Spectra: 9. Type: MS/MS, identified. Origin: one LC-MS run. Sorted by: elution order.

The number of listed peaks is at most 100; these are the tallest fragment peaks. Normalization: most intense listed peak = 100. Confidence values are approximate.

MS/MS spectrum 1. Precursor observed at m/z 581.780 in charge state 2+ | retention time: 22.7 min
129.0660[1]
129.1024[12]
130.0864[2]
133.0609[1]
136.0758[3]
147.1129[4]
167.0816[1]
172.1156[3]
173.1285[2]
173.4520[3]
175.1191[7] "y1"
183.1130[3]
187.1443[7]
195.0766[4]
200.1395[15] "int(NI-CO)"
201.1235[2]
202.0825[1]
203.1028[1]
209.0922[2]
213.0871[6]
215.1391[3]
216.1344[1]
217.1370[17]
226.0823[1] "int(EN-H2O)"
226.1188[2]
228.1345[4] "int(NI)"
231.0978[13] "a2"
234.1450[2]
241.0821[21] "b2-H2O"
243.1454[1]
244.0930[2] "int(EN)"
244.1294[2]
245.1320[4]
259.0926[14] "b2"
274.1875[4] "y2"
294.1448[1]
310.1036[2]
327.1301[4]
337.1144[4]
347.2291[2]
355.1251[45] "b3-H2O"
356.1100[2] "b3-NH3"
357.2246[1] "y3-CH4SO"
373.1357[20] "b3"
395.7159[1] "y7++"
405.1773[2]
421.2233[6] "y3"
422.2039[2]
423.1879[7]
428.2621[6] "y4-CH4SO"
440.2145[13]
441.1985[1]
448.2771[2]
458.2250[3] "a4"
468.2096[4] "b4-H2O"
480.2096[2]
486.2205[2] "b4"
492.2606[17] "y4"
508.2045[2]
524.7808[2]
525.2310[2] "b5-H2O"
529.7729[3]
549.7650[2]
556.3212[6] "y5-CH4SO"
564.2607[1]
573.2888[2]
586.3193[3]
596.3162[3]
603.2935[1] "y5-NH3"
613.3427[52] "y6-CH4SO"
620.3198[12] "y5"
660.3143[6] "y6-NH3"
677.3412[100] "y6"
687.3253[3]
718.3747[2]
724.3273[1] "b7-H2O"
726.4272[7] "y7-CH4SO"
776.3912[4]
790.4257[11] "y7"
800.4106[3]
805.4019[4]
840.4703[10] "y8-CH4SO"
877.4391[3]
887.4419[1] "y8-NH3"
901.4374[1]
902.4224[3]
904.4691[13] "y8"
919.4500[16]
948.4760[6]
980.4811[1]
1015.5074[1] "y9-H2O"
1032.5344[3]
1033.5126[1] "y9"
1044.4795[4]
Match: EENIGQAM(ox)VR
Probability: 0.99
Modified residues: oxidation on M8; Formula: C46H79N15O18S

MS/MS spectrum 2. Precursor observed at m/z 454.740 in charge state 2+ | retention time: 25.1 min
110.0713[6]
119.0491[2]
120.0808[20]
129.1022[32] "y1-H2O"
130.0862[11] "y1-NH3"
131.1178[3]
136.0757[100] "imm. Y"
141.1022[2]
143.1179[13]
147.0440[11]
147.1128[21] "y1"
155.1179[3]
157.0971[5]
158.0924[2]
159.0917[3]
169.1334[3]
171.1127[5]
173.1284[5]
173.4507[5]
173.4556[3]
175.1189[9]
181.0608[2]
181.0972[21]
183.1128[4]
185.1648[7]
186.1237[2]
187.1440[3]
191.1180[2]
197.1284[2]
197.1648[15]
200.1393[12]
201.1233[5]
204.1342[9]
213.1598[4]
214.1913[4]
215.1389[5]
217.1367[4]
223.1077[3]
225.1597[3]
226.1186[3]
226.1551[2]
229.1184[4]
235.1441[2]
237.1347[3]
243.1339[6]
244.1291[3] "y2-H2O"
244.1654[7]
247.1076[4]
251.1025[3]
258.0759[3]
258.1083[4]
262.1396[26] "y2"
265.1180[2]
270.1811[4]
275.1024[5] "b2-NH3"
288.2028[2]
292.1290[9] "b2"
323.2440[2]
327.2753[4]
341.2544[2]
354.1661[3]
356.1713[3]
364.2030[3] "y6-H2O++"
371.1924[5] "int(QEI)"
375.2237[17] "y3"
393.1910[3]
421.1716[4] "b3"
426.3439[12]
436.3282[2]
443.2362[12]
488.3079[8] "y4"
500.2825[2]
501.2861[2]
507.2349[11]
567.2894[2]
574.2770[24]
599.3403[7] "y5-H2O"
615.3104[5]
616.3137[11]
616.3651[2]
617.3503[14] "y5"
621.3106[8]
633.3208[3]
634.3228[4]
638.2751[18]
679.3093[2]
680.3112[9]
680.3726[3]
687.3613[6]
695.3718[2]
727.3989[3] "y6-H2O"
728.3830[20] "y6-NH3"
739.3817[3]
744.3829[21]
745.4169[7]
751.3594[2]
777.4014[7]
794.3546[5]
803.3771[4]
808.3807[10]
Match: YQEIIDK
Probability: 0.99
Modified residues: none; Formula: C41H65N9O14

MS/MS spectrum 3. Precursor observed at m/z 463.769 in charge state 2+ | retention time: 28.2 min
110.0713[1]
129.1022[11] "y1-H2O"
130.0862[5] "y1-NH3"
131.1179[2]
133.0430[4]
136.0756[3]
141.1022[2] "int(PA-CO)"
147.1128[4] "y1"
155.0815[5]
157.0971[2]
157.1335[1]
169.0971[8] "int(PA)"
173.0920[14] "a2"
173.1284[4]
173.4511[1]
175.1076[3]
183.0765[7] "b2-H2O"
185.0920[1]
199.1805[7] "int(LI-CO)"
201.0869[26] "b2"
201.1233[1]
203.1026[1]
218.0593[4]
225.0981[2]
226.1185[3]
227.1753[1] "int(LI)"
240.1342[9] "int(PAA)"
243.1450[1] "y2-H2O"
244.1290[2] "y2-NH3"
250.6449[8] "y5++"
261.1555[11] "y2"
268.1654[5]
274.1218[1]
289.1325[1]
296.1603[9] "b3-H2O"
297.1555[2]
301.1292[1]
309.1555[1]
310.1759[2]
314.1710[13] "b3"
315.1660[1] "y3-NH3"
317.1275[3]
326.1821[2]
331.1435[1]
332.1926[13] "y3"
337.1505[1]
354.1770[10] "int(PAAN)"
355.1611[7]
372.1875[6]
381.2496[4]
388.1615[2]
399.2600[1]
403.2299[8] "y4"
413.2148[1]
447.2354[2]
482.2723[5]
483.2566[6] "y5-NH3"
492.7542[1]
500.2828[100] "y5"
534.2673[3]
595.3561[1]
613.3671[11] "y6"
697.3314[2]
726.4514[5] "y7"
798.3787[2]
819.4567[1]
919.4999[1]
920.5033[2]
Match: EALIPAANK
Probability: 0.99
Modified residues: none; Formula: C41H71N11O13

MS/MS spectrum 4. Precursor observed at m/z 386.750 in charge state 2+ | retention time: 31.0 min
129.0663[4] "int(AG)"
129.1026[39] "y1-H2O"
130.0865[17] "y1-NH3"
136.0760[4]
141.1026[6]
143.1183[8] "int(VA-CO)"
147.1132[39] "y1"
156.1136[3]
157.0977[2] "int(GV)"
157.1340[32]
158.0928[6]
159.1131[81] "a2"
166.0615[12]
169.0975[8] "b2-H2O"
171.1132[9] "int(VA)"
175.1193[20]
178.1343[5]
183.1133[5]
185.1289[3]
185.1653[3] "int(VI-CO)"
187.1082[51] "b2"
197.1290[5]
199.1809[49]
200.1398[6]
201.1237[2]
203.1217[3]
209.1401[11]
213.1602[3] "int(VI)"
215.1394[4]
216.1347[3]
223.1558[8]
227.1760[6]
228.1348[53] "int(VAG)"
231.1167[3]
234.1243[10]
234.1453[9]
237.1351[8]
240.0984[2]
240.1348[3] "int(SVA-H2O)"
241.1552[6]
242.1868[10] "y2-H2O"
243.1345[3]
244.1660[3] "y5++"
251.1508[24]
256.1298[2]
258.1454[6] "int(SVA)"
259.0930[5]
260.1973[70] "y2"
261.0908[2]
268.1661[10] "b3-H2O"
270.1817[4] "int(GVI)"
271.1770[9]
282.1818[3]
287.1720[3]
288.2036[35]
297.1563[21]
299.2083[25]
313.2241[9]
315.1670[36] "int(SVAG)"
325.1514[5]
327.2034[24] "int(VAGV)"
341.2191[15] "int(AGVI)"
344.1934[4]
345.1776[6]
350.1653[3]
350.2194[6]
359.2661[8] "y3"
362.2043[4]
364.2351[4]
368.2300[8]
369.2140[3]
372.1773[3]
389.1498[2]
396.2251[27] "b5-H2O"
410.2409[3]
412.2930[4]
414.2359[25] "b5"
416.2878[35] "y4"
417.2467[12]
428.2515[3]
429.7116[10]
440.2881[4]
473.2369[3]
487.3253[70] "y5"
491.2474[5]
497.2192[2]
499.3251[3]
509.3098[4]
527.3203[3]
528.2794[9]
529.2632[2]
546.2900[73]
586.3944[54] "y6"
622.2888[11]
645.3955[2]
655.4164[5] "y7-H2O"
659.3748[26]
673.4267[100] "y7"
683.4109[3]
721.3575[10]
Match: VSVAGVIK
Probability: 0.99
Modified residues: none; Formula: C35H65N9O10

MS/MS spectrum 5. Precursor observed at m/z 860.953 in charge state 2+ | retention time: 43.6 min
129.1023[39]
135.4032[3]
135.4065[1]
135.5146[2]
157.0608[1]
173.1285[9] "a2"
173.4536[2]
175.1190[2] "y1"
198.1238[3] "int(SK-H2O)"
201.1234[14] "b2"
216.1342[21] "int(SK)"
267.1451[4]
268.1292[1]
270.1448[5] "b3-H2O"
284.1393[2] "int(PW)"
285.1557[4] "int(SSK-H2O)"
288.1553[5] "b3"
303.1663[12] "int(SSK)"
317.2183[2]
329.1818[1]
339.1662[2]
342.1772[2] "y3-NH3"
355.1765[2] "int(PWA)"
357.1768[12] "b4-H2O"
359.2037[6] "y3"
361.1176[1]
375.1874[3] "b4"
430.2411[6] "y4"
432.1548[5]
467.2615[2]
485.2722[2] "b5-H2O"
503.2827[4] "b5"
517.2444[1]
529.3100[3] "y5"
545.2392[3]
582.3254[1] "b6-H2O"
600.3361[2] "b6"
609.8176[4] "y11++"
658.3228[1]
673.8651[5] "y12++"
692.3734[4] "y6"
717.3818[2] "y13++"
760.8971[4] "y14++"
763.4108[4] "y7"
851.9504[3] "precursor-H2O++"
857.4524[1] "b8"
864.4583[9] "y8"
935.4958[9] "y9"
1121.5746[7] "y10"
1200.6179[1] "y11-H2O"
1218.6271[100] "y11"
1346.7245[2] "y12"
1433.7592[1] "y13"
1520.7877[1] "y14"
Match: SLSSKPWATAYVAPSR
Probability: 0.99
Modified residues: none; Formula: C78H121N21O23

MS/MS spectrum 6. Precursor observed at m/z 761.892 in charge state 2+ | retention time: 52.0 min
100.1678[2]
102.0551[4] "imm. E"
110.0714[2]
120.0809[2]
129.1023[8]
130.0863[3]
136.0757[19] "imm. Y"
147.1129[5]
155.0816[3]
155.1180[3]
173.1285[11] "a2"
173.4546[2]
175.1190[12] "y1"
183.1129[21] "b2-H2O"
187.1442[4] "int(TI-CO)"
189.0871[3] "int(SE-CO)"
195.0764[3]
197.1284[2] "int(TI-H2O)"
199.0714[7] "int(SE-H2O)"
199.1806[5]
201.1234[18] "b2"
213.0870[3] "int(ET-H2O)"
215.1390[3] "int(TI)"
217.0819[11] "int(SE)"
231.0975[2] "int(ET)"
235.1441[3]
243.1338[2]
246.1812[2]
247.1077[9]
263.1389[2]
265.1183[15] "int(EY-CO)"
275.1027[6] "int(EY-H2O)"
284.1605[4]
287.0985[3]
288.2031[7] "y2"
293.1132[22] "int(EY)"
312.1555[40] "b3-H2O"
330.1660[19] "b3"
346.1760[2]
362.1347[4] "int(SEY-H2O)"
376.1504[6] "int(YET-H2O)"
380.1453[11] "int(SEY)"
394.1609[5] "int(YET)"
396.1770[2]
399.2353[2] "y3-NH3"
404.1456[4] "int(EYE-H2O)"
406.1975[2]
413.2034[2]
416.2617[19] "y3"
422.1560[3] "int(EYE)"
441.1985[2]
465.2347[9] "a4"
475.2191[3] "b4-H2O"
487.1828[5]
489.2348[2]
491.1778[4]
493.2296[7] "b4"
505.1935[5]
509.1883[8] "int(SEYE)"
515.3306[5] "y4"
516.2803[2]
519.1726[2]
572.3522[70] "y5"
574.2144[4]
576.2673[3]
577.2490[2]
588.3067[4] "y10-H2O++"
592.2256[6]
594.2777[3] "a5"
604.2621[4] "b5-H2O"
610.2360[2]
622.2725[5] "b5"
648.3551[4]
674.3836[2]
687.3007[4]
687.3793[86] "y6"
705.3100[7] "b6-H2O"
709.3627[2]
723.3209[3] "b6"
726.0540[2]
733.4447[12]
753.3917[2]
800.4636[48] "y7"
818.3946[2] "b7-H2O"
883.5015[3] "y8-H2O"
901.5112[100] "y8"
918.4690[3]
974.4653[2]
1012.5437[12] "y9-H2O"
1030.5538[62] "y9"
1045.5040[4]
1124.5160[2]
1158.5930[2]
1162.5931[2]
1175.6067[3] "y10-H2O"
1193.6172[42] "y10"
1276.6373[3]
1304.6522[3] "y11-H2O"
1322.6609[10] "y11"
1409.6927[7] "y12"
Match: LSEYETIDGVQLR
Probability: 0.99
Modified residues: none; Formula: C66H107N17O24

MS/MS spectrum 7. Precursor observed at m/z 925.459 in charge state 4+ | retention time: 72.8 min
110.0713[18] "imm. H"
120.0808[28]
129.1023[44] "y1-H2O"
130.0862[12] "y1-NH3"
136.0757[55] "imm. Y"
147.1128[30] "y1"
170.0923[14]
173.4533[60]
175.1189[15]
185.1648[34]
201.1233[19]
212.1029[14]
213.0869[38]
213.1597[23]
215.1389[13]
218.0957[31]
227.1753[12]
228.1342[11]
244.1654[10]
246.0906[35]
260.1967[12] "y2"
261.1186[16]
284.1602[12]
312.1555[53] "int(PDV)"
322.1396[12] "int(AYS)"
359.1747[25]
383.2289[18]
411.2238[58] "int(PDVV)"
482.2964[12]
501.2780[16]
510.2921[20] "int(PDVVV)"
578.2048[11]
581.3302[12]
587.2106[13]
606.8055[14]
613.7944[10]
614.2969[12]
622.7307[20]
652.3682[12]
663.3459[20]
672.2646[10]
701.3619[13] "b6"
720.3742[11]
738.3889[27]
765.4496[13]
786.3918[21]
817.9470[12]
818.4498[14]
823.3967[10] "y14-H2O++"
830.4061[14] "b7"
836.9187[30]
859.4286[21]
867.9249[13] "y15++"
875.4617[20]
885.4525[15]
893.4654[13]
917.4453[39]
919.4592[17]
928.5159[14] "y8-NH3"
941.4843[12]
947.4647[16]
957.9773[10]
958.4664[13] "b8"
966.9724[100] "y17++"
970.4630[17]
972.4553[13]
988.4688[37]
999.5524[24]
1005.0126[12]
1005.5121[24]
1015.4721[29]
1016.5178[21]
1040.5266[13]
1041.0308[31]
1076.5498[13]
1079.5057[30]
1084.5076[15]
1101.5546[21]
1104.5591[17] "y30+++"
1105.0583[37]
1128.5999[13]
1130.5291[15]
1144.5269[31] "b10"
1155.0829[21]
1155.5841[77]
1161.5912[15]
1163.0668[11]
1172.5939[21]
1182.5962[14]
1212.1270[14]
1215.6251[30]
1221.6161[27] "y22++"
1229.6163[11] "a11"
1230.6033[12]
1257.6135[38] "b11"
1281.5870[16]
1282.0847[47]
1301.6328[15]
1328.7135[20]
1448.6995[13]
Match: YHSLTVEQEGLPDVVVPTAYSTDDHEIMALQIK
Probability: 0.90
Modified residues: none; Formula: C164H256N40O55S

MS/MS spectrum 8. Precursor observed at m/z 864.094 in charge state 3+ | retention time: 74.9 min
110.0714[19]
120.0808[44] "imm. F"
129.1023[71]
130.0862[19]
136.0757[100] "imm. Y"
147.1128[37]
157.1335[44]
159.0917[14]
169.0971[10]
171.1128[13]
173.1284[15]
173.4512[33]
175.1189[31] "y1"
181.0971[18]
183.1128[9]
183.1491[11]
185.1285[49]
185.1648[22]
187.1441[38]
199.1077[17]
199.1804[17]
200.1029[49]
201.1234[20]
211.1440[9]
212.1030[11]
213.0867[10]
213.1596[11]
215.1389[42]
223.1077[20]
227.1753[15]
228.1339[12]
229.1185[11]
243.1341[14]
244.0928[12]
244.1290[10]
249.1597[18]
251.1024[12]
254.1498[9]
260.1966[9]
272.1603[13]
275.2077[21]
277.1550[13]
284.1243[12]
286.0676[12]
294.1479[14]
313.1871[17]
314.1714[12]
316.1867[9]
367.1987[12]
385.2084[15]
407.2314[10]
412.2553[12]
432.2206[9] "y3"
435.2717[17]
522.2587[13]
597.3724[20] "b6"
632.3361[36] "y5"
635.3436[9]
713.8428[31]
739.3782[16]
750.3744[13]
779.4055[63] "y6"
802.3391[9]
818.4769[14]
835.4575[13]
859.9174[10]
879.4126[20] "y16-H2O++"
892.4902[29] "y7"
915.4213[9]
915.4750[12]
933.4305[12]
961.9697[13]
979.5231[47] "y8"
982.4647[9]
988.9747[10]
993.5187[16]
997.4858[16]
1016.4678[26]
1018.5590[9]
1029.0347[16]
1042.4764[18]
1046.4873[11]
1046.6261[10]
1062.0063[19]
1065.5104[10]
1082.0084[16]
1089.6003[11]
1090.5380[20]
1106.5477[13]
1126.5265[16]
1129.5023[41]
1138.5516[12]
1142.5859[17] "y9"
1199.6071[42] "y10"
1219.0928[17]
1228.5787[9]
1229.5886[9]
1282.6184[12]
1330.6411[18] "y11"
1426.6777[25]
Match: KNGALISMESGTAMGYSLFSLQER
Probability: 0.90
Modified residues: none; Formula: C111H180N30O37S2

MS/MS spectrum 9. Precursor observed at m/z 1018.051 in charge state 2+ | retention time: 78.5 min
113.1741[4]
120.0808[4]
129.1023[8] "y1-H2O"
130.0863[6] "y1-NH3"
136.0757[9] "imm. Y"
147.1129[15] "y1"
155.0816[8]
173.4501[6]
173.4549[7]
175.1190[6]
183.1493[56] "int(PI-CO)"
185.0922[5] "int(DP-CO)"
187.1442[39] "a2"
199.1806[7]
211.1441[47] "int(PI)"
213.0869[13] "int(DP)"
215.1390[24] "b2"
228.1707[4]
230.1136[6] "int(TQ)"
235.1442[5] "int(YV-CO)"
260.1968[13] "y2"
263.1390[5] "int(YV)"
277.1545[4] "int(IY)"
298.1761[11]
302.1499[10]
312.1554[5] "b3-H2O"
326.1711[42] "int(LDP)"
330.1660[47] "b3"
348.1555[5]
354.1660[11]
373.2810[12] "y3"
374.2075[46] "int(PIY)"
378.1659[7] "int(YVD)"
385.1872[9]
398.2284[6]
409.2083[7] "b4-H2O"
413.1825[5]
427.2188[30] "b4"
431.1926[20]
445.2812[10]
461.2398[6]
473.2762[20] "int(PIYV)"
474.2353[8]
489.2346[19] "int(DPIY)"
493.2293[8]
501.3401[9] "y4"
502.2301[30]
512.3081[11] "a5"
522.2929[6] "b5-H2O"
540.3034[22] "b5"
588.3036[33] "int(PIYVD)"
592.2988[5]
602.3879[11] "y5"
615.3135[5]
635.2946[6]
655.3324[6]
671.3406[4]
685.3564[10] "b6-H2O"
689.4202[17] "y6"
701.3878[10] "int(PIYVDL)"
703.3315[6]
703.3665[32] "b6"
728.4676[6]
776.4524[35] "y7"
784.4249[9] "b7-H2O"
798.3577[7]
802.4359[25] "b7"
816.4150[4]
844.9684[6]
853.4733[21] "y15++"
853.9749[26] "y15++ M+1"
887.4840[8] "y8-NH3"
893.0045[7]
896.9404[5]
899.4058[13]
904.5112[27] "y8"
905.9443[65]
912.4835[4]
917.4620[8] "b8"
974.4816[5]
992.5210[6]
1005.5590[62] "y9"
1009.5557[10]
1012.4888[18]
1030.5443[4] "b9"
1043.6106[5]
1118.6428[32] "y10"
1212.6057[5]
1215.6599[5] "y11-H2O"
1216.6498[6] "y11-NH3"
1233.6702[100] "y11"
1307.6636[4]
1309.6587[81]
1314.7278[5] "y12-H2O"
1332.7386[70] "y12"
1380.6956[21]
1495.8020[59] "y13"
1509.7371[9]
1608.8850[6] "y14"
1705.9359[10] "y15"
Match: TLDPIYVDLTQSSTQLLK
Probability: 0.99
Modified residues: none; Formula: C91H151N21O31

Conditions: Organisms in this study: Sulfurospirillum multivorans and Sulfurospirillum cavolei NBRC 109482. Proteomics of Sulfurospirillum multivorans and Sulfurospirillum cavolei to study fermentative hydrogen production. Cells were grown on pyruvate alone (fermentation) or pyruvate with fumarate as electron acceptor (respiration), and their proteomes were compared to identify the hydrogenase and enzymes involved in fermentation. Protease for the digest: trypsin. Spectra were recorded on Orbitrap Fusion using HCD fragmentation.